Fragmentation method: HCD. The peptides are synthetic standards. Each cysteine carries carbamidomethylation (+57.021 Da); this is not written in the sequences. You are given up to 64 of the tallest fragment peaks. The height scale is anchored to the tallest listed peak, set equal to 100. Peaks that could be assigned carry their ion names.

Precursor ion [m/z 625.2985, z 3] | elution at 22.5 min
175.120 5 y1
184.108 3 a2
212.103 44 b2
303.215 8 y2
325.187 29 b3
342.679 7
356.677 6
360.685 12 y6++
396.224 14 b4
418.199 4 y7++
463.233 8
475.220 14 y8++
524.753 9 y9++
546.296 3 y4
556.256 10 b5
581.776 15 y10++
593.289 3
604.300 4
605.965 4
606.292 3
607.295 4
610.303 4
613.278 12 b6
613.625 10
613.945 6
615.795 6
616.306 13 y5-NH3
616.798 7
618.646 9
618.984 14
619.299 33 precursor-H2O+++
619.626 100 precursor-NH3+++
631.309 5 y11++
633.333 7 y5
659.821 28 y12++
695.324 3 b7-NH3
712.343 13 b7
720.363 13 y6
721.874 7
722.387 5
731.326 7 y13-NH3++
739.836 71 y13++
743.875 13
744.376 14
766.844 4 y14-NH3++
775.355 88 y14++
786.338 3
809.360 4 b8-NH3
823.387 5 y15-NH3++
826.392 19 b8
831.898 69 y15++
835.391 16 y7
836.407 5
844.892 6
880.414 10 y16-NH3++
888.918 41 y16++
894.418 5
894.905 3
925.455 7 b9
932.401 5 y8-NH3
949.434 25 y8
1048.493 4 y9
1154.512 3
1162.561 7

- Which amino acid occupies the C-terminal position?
  R, that is, arginine.

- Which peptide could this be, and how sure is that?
  PNLACGVNVNDSSNEKR
Match confidence: 0.99
Close rivals: -

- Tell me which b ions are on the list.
  b2, b3, b4, b5, b6, b7, b8 and b9.